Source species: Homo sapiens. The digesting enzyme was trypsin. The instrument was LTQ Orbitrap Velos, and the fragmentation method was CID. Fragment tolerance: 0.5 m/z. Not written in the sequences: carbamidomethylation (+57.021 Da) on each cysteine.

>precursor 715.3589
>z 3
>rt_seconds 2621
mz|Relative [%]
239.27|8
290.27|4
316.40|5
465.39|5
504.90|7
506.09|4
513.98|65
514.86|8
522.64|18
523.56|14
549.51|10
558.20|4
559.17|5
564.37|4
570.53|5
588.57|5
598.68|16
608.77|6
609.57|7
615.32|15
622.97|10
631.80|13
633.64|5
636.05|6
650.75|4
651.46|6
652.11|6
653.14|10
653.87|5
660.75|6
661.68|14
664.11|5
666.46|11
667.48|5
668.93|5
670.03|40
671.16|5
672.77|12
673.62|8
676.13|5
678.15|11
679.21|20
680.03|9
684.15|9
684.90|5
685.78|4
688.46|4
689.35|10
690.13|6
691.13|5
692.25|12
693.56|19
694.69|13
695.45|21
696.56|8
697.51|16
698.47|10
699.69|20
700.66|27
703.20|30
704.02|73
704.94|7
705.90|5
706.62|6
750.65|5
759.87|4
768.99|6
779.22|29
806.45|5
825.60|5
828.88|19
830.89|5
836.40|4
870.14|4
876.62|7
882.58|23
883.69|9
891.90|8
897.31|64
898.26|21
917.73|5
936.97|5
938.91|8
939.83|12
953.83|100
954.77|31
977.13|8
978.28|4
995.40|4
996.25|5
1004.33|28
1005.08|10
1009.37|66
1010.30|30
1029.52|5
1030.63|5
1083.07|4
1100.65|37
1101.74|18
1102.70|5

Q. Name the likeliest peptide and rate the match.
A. HTLHVGR(+14.02)GGDAFGDTSFLSR
Certainty: very high, 99%
Alternatives: none close

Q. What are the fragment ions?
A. 239.27 = b2 | 513.98 = b10-H2O²⁺ or y15-H2O³⁺ | 522.64 = y4 or b10²⁺ | 549.51 = b11-H2O²⁺ | 588.57 = b5 | 598.68 = y17³⁺ | 609.57 = y5 | 631.80 = b12²⁺ | 670.03 = y19³⁺ | 693.56 = y6-NH3 | 750.65 = y14²⁺ | 779.22 = y15²⁺ | 825.60 = y7 | 828.88 = y16²⁺ | 882.58 = y8 | 883.69 = y8 13C | 897.31 = y17²⁺ | 953.83 = y18²⁺ | 1004.33 = y19²⁺ | 1029.52 = y9 | 1100.65 = y10 | 1101.74 = y10 13C

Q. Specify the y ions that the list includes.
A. y5, y7, y8, y9, y10, y14, y15, y16, y17, y18 and y19.

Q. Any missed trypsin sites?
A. Missed sites: 0.

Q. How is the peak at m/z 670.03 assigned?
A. What appears at m/z 670.03 is y19³⁺, namely the last 19 residues (TLHVGRGGDAFGDTSFLSR), charge 3+.